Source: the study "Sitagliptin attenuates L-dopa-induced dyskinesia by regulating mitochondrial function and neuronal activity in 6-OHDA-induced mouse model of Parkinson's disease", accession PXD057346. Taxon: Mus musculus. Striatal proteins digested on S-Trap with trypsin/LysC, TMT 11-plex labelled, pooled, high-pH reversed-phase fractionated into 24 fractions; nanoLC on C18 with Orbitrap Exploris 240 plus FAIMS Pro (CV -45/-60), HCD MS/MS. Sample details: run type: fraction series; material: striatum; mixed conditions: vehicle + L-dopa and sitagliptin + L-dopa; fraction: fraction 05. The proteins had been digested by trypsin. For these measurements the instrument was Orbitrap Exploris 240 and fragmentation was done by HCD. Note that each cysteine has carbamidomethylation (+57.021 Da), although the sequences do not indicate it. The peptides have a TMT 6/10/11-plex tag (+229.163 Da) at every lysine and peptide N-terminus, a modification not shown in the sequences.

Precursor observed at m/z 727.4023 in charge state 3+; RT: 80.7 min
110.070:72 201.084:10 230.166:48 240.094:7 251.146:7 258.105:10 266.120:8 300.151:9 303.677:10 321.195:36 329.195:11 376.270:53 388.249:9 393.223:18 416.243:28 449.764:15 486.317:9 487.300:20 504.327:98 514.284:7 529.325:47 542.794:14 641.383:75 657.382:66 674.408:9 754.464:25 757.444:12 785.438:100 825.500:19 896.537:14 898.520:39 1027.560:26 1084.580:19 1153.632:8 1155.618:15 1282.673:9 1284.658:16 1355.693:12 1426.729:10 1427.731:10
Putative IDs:
#1 WIQQIEGAEAALHQK: 0.99
Formula: C93[13C]8H160N24[15N]2O27; Monoisotopic mass: 2179.2155 Da; Matched intensity: 92%; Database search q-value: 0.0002; From protein: Janus kinase and microtubule interacting protein 2 (Jakmip2, D3YXK0); Neutral mass: 2179.185 Da; Order not fixed by the main ion series: none
Interpreted peaks: 785.438 is b_4; 504.327 is y_2; 641.383 is y_3; 110.070 is Imm-H; 657.382 is b_3; 376.270 is y_1; 230.166 is whole tag; 529.325 is b_2; 898.520 is b_5; 321.195 is y_3²⁺; 416.243 is b_1; 1027.560 is b_6; 754.464 is y_4; 487.300 is y_2-NH3; 1084.580 is b_7; 825.500 is y_5; 1284.658 is b_9; 1155.618 is b_8; 896.537 is y_6; 757.444 is a_4; 1355.693 is b_10; 201.084 is int(AE); 1427.731 is b_11 iso1; 258.105 is int(EGA); 1426.729 is b_11; 388.249 is a_1; 486.317 is y_2-H2O; 300.151 is int(IEG); 1282.673 is y_10; 266.120 is int(HQ); 1153.632 is y_9; 251.146 is int(LH); 240.094 is int(EGA-H2O)